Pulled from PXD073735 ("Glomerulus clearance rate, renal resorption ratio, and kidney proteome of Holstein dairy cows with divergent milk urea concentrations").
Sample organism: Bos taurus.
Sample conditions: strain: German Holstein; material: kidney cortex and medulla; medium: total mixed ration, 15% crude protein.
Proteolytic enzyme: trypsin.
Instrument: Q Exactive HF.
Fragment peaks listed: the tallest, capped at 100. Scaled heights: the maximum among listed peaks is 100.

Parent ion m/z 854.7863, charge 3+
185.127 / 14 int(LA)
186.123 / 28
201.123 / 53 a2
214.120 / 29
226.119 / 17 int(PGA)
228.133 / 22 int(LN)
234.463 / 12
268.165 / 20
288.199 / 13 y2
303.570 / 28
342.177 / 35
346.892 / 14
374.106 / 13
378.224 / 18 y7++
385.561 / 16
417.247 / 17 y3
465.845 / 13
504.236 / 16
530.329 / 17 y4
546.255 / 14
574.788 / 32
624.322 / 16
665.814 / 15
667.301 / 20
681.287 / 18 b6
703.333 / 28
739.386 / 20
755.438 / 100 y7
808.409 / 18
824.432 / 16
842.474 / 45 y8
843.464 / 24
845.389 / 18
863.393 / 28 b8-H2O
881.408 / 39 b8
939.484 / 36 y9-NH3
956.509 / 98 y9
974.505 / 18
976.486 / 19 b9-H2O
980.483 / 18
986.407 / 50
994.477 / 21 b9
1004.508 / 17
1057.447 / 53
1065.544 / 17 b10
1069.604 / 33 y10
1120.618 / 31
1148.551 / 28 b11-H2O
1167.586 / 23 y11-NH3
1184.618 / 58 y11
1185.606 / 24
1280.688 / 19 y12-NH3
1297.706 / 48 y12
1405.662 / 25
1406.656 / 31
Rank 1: LDTM(+15.99)GFTVLATVLDLNSPGALELR (almost certain)
Modified residues: oxidation on M4
Backbone bonds with an ion: 13 of 23
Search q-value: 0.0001
Protein: 11-beta-hydroxysteroid dehydrogenase type 2 (HSD11B2, O77667)
Protein's organism: Bos taurus
Order taken from the database: L1-F6, T7-V8, T11-V12, P18-A20, L23-R24